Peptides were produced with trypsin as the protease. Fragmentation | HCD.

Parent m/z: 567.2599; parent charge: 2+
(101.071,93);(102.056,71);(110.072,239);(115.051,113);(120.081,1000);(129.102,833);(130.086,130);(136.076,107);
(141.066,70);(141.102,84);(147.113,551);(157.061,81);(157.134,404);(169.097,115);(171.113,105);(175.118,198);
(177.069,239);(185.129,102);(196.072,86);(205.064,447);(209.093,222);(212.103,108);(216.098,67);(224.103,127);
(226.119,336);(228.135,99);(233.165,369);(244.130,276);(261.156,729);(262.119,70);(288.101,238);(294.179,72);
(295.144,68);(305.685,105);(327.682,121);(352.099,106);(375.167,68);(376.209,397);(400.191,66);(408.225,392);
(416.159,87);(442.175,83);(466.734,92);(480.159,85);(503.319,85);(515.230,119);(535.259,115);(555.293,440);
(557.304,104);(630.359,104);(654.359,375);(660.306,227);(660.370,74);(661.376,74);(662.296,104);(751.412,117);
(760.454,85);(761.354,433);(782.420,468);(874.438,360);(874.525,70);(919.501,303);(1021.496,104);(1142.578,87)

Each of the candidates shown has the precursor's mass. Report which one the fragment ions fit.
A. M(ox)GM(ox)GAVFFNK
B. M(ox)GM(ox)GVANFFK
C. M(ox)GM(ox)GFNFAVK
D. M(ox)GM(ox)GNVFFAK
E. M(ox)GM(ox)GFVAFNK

Answer A: M(ox)GM(ox)GAVFFNK.

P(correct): 99%
Peak annotations: {"120.08": "immonium F", "129.10": "y1-H2O", "130.09": "y1-NH3", "141.07": "b2-CH4SO", "147.11": "y1", "171.11": "int. AV", "177.07": "a2", "205.06": "b2", "228.14": "int. GAV", "244.13": "y2-NH3", "261.16": "y2", "262.12": "int. FN", "288.10": "b3-CH4SO", "295.14": "int. FF", "327.68": "y5^2", "352.10": "b3", "375.17": "int. M(ox)GAV", "408.23": "y3", "416.16": "b5-CH4SO", "480.16": "b5", "515.23": "b6-CH4SO", "535.26": "parent-CH4SO^2", "555.29": "y4", "654.36": "y5", "662.30": "b7-CH4SO", "782.42": "y7"}